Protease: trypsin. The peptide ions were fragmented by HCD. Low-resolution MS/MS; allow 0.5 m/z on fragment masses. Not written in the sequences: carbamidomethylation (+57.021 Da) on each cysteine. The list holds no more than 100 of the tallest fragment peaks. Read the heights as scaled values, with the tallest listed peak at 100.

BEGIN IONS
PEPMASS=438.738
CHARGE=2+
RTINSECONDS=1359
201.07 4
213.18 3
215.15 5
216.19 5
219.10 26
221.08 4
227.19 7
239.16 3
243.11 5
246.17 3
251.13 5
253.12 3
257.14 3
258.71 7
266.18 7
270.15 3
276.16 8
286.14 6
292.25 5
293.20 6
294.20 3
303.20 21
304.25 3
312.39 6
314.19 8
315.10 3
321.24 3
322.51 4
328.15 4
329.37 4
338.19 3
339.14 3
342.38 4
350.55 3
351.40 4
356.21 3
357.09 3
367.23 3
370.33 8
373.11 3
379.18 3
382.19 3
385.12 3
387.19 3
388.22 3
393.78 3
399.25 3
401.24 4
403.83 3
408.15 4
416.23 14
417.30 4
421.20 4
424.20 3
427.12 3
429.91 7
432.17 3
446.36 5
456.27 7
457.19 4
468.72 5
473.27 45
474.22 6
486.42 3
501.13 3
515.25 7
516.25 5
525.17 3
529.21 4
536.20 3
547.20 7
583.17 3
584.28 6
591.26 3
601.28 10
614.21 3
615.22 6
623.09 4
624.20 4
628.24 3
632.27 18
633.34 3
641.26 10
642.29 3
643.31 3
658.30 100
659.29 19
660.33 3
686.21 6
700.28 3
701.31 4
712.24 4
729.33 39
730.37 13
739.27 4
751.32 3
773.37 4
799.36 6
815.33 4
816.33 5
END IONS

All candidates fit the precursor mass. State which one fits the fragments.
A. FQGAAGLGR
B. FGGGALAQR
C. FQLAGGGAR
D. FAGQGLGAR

FAGQGLGAR, listed as D. The b and y ion matches total 5 for A, 3 for B, 6 for C and 11 for D.

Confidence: 99%
Annotation:
| m/z | ion |
|---|---|
| 658.30 | y7 |
| 473.27 | y5 |
| 729.33 | y8 |
| 219.10 | b2 |
| 303.20 | y3 |
| 659.29 | y7 M+1 |
| 416.23 | y4 |
| 730.37 | y8 M+1 |
| 641.26 | y7-17 |
| 601.28 | y6 |
| 276.16 | b3 |
| 474.22 | y5 M+1 |
| 201.07 | b2-18 |
| 417.30 | y4 M+1 |
| 246.17 | y2 |
| 387.19 | b4-17 |
| 642.29 | y7-17 M+1 |